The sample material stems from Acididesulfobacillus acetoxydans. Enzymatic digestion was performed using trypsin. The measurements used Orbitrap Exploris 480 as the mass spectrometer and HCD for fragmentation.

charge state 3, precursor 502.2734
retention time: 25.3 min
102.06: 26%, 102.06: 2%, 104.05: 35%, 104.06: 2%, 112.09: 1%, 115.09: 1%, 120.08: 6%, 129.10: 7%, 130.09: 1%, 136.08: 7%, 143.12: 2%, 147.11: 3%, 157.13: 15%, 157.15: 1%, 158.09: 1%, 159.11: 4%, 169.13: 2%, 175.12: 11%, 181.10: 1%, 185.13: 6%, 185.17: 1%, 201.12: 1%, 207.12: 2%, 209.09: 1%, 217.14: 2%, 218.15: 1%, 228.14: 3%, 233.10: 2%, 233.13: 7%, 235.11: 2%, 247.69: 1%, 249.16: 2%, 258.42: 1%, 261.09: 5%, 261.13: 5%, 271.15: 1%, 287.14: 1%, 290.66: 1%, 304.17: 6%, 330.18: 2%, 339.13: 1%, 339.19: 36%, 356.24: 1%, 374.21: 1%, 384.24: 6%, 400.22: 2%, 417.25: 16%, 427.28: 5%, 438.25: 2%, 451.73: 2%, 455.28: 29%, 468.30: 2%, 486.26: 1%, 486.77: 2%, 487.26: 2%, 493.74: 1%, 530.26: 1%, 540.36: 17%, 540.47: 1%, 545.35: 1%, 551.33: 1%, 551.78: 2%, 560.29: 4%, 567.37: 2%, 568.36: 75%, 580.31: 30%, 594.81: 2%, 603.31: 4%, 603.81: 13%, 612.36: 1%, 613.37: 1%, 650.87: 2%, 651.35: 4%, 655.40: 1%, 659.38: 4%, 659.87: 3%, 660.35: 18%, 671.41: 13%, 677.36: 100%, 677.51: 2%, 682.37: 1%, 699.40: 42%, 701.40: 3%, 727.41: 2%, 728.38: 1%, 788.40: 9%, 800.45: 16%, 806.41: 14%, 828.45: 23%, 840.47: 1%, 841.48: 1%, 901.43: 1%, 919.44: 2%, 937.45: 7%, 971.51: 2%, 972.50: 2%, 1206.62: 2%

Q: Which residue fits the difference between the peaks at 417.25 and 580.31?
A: A gap of 163.06 fits tyrosine (Y), residue mass 163.06.

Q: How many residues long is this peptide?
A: 12 residues long.

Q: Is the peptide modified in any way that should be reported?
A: None.

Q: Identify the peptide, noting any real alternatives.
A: RNLALMEPYLER (confidence 99%)

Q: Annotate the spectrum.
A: y5 = 677.36, b5 = 568.36, b6 = 699.40, y5++ = 339.19, immonium M = 104.05, y4 = 580.31, b4 = 455.28, immonium E = 102.06, b7 = 828.45, a5 = 540.36, y3 = 417.25, a7 = 800.45, int LA-CO = 157.13, y6 = 806.41, a6 = 671.41, y1 = 175.12, y6-H2O = 788.40, immonium Y = 136.08, y7 = 937.45, int PY-CO = 233.13, y2 = 304.17, int LA = 185.13, b3 = 384.24, int ME = 261.09, int PY = 261.13, a4 = 427.28, b4++ = 228.14, y5-H2O++ = 330.18, int ME-CO = 233.10, y7-H2O = 919.44, b4-NH3 = 438.25, y3-NH3 = 400.22, b2 = 271.15, y2-NH3 = 287.14, b6-NH3 = 682.37, a3 = 356.24, y4++ = 290.66, immonium R-NH3 = 112.09, y1-NH3 = 158.09

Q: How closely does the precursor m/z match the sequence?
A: Computed m/z 502.2695, giving +7.7 ppm error.

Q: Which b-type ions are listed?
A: b2, b3, b4, b5, b6 and b7.

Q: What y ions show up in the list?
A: y1, y2, y3, y4, y5, y6 and y7.

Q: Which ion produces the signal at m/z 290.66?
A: The peak at m/z 290.66 is the ion y4++, which here means the last 4 residues (YLER), charge 2+.